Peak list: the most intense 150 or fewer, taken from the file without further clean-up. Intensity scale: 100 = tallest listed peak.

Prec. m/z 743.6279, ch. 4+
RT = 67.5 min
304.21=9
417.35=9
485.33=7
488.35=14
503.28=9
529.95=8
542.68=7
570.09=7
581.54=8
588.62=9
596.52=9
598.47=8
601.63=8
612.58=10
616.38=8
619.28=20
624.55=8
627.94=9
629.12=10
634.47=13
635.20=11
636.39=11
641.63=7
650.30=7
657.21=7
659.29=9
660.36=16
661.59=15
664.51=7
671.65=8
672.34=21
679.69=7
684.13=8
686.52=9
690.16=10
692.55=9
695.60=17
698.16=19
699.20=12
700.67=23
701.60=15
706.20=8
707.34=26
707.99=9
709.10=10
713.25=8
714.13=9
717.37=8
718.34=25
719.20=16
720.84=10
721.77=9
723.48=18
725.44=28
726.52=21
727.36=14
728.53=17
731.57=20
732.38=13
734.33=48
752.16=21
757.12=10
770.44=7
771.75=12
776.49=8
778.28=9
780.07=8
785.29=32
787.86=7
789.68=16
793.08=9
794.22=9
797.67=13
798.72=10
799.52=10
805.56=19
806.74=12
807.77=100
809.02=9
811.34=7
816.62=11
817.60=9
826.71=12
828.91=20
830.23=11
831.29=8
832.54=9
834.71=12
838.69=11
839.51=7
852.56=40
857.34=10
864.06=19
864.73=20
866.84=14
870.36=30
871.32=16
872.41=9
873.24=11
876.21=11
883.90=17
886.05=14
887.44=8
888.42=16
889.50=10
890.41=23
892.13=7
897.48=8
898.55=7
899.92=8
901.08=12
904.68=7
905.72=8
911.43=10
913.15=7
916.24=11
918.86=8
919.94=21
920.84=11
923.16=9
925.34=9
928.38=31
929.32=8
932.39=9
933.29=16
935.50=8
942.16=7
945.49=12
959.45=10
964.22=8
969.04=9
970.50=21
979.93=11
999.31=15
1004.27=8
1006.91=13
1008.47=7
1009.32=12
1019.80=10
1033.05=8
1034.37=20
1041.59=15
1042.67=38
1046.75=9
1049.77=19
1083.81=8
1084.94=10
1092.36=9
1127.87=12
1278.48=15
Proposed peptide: GGVIM[Oxidation]DVINAEQAKIAEEAGAVAVMALER (50%); else GGVIMDVINAEQAKIAEEAGAVAVM[Oxidation]ALER (40%)
Taxon: Bacillus subtilis
Observed mass: 2970.482 Da
Matched peaks, assuming the first: 304.21 [y2]; 417.35 [y3]; 488.35 [y4]; 619.28 [y5]; 718.34 [y6]; 888.42 [y8]; 959.45 [y9]; 709.10 [y14++]; 1042.67 [b21++]; 897.48 [b9-H2O]; 889.50 [y8 isotope]

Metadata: The sample originates from Bacillus subtilis subsp. subtilis str. 168. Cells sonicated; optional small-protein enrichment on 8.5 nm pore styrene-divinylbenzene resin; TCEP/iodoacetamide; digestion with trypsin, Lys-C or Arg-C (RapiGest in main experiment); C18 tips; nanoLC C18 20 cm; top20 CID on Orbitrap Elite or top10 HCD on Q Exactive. Peptides were generated by digestion with trypsin. The fragments were produced by CID. The fragment scans are low resolution (about ±0.5 m/z).